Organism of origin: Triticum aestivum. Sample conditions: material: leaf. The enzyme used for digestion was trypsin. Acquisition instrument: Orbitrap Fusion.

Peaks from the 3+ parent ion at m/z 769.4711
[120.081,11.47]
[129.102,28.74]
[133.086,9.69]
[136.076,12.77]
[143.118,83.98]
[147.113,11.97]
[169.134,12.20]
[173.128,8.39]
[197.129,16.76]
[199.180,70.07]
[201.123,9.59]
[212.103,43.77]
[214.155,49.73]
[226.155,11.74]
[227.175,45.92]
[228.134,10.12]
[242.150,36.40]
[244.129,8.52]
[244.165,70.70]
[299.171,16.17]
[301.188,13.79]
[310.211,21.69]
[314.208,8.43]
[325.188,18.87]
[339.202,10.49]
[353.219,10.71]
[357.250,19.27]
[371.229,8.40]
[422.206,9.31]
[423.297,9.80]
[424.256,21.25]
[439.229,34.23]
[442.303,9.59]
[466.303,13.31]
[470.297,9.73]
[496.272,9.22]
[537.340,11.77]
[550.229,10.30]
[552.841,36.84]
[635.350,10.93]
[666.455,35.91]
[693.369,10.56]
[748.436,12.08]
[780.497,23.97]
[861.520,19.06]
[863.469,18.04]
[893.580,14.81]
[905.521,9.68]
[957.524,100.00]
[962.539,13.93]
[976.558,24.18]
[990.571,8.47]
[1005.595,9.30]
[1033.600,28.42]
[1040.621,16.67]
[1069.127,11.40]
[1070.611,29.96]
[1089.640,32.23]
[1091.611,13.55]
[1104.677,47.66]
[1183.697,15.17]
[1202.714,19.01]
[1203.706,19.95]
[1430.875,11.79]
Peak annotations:
y1 +K: 147.113
y2 +P: 244.165
y3 +L: 357.250
y6 +PVL: 666.455
y7 +N: 780.497
y8 +I: 893.580
y10 +PN: 1104.677
y10++: 552.841
y14: 1430.875
y21++: 1040.621
b2 +LL: 227.175
b11: 990.571
b12 +V: 1089.640
b13 +I: 1202.714
y1-H2O: 129.102
y2-H2O: 226.155
b6-H2O: 537.340
a2: 199.180
int AGV: 228.134
int LAG: 242.150
int VIP: 310.211
int VTI: 314.208
int IPN: 325.188
int GVTI: 371.229
int PVLL: 423.297
int VIPN: 424.256
int PNIN: 439.229
int PNINPV: 635.350
Peptide call: LLAGVTIAHGGVIPNINPVLLPK
ID confidence: about even, 50%
Also possible: LLAGVTIAHGGVLPNINPVLLPK (about even, 50%)
Measured neutral mass: 2305.391 Da